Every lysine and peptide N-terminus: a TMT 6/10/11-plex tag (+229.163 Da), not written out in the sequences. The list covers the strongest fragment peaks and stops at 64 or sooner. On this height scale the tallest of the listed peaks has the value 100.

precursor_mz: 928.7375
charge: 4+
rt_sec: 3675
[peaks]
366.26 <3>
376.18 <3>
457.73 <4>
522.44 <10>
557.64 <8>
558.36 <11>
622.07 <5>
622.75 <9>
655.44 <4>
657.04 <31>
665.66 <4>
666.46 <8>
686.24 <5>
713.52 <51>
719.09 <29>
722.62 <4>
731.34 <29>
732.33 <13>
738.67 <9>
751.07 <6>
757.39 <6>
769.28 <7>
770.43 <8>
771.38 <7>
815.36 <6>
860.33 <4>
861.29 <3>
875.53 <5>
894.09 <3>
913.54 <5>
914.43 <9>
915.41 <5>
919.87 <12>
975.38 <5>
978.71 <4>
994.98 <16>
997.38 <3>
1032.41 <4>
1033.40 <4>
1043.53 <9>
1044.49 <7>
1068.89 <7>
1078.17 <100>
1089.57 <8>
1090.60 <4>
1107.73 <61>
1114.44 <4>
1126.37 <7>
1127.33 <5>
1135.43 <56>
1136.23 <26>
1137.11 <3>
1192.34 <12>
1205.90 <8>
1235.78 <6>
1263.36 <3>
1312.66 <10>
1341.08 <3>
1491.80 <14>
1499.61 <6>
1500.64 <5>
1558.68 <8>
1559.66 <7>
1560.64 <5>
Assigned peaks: 376.18: y1, 731.34: y4, 366.26: y4²⁺, 860.33: y5, 975.38: y6, 1032.41: y7, 1089.57: y8, 1499.61: y12, 978.71: y14²⁺, 719.09: y16³⁺, 1135.43: y17²⁺, 815.36: b6, 914.43: b7, 1043.53: b8, 522.44: b8²⁺, 1114.44: b9, 622.75: b10²⁺, 1558.68: b13, 1312.66: b21²⁺ or b11-H2O, 732.33: y4 13C, 915.41: b7 13C, 1044.49: b8 13C, 1090.60: y8 13C, 1500.64: y12 13C, 1559.66: b13 13C
Sequences that fit:
* QGTAVEVEAESLDPTVKPVDVGGDEPEEK [almost certain]
Mods: only the fixed ones
Error: -3.7 ppm
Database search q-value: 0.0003

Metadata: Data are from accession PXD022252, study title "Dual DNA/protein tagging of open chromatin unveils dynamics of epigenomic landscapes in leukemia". The sample originates from Homo sapiens. Sample conditions: material: nuclear lysate; extract: streptavidin enrichment of biotin-tagged chromatin proteins. The digest was prepared with trypsin. The measurements used LTQ Orbitrap as the mass spectrometer and CID for fragmentation. MS2 resolution: low (0.5 m/z tolerance).